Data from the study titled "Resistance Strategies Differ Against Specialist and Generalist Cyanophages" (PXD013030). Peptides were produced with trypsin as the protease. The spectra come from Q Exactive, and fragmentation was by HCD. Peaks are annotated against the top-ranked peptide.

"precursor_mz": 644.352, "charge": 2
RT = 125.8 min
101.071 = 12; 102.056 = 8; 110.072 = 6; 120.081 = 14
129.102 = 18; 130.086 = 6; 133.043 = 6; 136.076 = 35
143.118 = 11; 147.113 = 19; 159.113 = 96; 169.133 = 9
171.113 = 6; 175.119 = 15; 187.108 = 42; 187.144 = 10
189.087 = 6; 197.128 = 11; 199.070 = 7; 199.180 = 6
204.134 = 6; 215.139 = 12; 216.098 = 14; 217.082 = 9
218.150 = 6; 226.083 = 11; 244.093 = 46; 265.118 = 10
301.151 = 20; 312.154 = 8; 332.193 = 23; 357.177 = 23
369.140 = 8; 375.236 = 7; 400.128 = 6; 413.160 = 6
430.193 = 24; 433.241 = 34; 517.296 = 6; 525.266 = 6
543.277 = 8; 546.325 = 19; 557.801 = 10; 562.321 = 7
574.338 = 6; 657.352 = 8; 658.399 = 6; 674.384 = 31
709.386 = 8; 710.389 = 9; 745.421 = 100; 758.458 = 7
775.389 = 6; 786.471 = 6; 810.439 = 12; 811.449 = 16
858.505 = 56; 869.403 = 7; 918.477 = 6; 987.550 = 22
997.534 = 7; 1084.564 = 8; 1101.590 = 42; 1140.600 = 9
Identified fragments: 147.113 is y1; 332.193 is y3; 433.241 is y4; 546.325 is y5; 674.384 is y6; 745.421 is y7; 858.505 is y8; 987.550 is y9; 1101.590 is y10; 187.108 is b2; 301.151 is b3; 430.193 is b4; 543.277 is b5; 129.102 is y1-18; 130.086 is y1-17; 657.352 is y6-17; 1084.564 is y10-17; 525.266 is b5-18; 159.113 is a2; 187.144 is int IT-28; 197.128 is int IT-18; 215.139 is int IT; 216.098 is int NE-28; 226.083 is int NE-18; 244.093 is int NE; 357.177 is int NEL; 101.071 is Imm-Q; 102.056 is Imm-E
Candidate peptides: {"SVNELAQITGQK": "very high, 99%"}
Modified residues: none
Formula: C54H94N16O20
Monoisotopic mass: 1286.6830 Da
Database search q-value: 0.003
Peptide ends: one end was not made by the enzyme